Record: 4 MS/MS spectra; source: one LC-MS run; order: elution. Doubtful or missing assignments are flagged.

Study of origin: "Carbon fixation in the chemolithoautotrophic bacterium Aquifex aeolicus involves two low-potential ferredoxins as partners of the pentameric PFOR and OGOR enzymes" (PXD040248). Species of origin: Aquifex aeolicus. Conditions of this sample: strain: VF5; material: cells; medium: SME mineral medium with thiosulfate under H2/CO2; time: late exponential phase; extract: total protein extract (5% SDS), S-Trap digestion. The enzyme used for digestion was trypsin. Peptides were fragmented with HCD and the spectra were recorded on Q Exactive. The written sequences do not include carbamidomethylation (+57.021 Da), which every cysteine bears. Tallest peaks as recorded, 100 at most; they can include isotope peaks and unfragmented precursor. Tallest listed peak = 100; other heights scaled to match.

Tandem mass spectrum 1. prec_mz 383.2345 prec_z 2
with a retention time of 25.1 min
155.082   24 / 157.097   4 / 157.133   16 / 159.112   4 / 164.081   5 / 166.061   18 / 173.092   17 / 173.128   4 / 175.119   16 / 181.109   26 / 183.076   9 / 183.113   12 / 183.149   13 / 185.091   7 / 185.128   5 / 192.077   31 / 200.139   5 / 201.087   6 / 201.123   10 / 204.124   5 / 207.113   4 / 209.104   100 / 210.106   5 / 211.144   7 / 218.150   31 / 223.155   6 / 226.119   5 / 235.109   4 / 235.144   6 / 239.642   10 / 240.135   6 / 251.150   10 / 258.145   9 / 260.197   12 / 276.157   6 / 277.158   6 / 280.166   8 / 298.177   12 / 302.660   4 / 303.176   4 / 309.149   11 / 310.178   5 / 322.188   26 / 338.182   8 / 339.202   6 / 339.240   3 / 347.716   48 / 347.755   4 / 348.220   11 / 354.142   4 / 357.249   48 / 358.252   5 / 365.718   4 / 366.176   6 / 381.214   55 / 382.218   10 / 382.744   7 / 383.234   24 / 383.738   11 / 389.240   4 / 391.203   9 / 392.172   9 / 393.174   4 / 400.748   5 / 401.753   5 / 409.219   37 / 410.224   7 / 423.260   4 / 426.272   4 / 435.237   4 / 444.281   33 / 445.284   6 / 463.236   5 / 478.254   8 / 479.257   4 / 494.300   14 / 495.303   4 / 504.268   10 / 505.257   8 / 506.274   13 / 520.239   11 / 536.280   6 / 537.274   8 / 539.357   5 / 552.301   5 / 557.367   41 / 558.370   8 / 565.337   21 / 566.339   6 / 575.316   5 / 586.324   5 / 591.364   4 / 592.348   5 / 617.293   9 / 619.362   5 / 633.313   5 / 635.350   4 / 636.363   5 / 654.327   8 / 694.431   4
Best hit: none found

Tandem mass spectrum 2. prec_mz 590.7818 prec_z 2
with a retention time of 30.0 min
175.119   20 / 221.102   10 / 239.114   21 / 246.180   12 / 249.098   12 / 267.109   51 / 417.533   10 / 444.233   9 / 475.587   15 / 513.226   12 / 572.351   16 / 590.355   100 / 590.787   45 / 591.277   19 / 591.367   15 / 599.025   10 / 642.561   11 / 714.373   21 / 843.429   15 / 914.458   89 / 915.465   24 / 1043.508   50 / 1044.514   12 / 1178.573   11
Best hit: no confident match

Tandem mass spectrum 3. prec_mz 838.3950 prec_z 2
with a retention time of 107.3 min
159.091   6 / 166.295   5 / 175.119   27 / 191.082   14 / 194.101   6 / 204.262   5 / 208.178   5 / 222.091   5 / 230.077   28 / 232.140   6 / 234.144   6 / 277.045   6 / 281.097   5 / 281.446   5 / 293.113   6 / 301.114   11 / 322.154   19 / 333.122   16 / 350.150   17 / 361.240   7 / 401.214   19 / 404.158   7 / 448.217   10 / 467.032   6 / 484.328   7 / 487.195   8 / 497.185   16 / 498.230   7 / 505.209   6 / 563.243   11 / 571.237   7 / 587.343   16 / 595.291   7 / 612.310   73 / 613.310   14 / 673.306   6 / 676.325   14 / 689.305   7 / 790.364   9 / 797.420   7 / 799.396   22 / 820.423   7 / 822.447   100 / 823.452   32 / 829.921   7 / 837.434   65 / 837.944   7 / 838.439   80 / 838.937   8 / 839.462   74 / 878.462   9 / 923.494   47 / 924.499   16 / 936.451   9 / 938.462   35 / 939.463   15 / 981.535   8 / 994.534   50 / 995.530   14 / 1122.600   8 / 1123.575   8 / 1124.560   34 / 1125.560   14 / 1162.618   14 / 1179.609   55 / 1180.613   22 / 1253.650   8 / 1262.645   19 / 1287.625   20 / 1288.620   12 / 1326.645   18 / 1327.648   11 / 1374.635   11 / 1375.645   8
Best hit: unidentified

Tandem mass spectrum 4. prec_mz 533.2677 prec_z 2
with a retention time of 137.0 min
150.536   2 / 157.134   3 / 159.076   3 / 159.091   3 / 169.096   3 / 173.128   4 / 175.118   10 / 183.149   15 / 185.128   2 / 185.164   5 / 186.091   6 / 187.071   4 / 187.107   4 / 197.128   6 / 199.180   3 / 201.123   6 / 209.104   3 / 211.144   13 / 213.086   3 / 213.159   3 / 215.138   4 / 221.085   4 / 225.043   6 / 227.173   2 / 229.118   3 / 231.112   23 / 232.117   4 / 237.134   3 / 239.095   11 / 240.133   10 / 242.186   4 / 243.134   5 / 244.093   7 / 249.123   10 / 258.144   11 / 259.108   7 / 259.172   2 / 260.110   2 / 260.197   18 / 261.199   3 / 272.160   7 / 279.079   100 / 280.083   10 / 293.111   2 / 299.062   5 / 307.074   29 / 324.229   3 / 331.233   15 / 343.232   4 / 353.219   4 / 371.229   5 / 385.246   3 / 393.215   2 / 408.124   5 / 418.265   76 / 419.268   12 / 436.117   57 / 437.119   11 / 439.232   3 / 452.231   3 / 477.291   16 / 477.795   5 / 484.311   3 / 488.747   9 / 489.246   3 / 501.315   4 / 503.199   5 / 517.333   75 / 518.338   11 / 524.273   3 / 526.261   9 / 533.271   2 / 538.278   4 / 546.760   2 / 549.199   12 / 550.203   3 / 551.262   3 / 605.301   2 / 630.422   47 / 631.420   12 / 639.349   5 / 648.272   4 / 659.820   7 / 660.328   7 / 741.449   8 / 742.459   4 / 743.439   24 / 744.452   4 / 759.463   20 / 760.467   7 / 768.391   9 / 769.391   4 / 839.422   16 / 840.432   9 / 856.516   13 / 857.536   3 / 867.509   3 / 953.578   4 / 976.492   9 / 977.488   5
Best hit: no peptide assigned